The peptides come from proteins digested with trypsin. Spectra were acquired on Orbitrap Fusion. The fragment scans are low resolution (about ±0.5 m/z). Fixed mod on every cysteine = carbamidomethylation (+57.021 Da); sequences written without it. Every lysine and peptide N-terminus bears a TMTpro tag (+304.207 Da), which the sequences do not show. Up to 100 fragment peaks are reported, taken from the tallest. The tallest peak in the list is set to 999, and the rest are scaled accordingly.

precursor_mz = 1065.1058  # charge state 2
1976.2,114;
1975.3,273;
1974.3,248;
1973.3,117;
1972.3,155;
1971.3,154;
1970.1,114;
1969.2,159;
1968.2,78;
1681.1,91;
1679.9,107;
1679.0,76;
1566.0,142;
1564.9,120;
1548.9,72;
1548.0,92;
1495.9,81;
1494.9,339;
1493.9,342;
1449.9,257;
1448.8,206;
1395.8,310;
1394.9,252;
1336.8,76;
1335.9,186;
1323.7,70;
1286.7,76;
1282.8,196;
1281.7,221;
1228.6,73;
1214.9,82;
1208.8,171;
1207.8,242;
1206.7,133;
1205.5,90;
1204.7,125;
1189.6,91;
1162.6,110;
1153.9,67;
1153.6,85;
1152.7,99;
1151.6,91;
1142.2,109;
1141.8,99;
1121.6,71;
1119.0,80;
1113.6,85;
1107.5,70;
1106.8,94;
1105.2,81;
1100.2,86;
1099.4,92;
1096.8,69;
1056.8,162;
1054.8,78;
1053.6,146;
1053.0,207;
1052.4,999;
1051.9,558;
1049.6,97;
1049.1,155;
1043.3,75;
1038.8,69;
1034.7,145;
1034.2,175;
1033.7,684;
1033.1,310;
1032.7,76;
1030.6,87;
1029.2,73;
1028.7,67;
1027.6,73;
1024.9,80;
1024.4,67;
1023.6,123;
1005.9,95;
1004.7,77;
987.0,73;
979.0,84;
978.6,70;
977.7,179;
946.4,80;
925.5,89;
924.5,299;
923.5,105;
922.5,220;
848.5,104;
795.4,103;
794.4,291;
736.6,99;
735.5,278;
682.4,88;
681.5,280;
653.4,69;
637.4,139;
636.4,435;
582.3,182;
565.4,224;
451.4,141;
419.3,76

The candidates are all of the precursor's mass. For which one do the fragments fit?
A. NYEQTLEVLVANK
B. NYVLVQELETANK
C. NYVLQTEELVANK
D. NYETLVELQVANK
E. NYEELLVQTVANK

(C)
Matches among the b and y ions: 15 for A, 13 for B, 23 for C, 15 for D and 11 for E.

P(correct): 99%
Peak assignments: 419.3 -> b1, 451.4 -> y1, 565.4 -> y2 or b2-NH3, 582.3 -> b2, 636.4 -> y3, 637.4 -> y3 M+1, 653.4 -> a3, 681.5 -> b3, 682.4 -> b3 M+1, 735.5 -> y4, 736.6 -> y4 M+1, 794.4 -> b4, 795.4 -> b4 M+1, 848.5 -> y5, 922.5 -> b5, 923.5 -> b5 M+1, 977.7 -> y6, 978.6 -> y6 M+1, 1023.6 -> b6, 1024.4 -> b6 M+1, 1106.8 -> y7, 1152.7 -> b7, 1153.6 -> b7 M+1, 1207.8 -> y8, 1208.8 -> y8 M+1, 1281.7 -> b8, 1282.8 -> b8 M+1, 1335.9 -> y9, 1336.8 -> y9 M+1, 1394.9 -> b9, 1448.8 -> y10, 1493.9 -> b10, 1494.9 -> b10 M+1, 1548.0 -> y11, 1548.9 -> y11 M+1, 1564.9 -> b11, 1566.0 -> b11 M+1, 1679.0 -> b12